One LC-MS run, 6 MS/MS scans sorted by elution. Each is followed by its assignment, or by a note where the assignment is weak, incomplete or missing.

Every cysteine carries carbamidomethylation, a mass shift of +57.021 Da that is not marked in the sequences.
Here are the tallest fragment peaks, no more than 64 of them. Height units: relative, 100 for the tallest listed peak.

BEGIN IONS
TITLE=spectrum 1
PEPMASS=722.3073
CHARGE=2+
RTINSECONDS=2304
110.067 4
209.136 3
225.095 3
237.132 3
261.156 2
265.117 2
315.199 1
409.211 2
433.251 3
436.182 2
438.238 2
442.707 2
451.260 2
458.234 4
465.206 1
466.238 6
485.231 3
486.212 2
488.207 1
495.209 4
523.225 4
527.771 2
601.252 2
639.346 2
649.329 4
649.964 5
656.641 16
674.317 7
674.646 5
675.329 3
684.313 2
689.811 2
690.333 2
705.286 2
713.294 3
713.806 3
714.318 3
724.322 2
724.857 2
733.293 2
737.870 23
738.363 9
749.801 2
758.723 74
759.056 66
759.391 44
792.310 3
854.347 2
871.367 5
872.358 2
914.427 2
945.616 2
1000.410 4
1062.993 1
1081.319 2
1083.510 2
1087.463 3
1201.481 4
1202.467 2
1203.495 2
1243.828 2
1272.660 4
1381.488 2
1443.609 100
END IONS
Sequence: EINSENSFSCEK
ID confidence: 90%
What each peak is: [(436.182, "y3"), (523.225, "y4"), (601.252, "y10++"), (713.294, "parent-H2O++"), (713.806, "parent-NH3++"), (854.347, "y7-NH3"), (871.367, "y7"), (1000.410, "y8"), (1087.463, "y9"), (1201.481, "y10"), (1443.609, "parent")]

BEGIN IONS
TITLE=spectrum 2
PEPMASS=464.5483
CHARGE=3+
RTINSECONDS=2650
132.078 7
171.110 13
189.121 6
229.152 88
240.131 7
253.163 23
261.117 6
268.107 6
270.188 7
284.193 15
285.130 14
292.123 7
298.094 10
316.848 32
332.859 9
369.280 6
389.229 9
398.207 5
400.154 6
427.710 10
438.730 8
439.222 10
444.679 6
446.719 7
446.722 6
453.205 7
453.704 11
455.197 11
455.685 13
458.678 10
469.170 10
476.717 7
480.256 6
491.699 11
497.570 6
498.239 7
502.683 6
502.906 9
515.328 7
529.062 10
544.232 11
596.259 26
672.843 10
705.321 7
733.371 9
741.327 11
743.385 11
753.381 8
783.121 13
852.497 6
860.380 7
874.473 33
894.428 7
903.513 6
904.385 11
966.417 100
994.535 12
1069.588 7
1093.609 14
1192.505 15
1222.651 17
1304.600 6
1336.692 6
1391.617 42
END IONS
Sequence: SLCHFDQIDEK
ID confidence: 90%
Taxon: Cuniculiplasma divulgatum
What each peak is: [(444.679, "b7++"), (596.259, "y9++"), (894.428, "y7"), (1304.600, "y10"), (1391.617, "parent")]

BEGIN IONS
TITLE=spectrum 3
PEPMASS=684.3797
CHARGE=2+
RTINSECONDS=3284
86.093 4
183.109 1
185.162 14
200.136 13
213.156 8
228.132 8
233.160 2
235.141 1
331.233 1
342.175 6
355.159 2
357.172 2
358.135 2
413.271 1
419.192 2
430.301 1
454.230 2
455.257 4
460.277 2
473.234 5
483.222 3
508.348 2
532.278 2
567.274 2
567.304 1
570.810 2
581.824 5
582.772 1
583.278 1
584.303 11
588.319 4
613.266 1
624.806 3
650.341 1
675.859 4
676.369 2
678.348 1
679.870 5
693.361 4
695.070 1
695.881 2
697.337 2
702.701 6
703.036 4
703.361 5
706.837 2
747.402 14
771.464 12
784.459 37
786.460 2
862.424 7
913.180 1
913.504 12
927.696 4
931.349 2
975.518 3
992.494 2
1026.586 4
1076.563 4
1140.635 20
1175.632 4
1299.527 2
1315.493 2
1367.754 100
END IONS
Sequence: NINLEPAGEVLAK
ID confidence: 99%
Taxon: Cuniculiplasma divulgatum
What each peak is: [(200.136, "a2"), (228.132, "b2"), (331.233, "y3"), (342.175, "b3"), (355.159, "internal EPAG"), (413.271, "y4-NH3"), (430.301, "y4"), (454.230, "internal NLEP"), (455.257, "b4"), (567.274, "b5-NH3"), (570.810, "y11++"), (584.303, "b5"), (675.859, "parent-NH3++"), (784.459, "y8"), (913.504, "y9"), (1026.586, "y10"), (1140.635, "y11"), (1367.754, "parent")]

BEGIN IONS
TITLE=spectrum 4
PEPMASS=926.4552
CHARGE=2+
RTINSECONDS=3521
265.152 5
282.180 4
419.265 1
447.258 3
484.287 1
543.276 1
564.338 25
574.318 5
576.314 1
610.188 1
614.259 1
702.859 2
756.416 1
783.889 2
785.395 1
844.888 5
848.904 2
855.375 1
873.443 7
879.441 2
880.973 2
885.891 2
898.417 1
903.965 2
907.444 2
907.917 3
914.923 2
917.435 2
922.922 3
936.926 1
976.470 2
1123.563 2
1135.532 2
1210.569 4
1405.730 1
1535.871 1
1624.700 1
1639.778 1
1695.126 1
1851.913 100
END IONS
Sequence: LVSENVSFSGNLDSLDR
ID confidence: 90%
Taxon: Cuniculiplasma divulgatum
What each peak is: [(282.180, "b3-H2O"), (543.276, "b5"), (917.435, "parent-H2O++"), (976.470, "y9"), (1210.569, "y11"), (1639.778, "y15"), (1851.913, "parent")]

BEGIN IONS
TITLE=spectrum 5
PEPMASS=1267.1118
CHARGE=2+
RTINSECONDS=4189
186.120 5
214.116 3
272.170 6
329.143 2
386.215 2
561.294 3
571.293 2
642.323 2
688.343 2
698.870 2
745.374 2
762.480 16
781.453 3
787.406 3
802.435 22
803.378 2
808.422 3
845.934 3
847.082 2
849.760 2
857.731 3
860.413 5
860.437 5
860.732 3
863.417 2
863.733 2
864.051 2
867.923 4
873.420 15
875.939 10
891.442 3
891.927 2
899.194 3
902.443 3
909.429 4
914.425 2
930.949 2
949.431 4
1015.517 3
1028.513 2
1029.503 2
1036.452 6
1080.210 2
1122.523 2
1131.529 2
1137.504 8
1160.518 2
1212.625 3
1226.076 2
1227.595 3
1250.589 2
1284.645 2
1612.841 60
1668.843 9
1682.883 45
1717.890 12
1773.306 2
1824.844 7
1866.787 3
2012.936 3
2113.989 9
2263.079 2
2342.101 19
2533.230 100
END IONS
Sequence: NVDLTDGDVVIAAITSCTNTSNPR
ID confidence: 90%
What each peak is: [(186.120, "a2"), (214.116, "b2"), (272.170, "y2"), (329.143, "b3"), (386.215, "y3"), (688.343, "y6"), (949.431, "y8"), (1028.513, "b10"), (1036.452, "y9"), (1137.504, "y10"), (1212.625, "b12"), (1250.589, "y11"), (2342.101, "b23-NH3"), (2533.230, "parent")]

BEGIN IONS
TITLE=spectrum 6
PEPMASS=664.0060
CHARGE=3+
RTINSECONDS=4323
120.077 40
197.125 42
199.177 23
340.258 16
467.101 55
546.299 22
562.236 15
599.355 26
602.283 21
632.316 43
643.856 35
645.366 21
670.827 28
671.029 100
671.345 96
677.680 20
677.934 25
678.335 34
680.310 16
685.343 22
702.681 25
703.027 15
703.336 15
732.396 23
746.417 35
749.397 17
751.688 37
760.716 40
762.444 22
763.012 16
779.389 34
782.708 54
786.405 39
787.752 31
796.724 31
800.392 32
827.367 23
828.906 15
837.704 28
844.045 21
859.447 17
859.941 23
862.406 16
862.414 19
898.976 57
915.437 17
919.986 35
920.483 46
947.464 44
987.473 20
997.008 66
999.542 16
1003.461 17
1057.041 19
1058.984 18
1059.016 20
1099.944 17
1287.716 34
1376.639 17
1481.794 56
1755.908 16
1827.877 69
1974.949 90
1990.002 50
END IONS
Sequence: EVANIFNIINPADGM(ox)TVR
ID confidence: 60%
Could also be: anything else, 40%
What each peak is: [(862.406, "y8"), (1990.002, "parent")]

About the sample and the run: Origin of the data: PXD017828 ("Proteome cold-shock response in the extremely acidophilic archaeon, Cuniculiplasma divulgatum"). The sample was obtained from Cuniculiplasma divulgatum. The sample: strain: S5 (JCM 30642T); material: cells; medium: modified DSMZ medium 88. Enzyme: trypsin.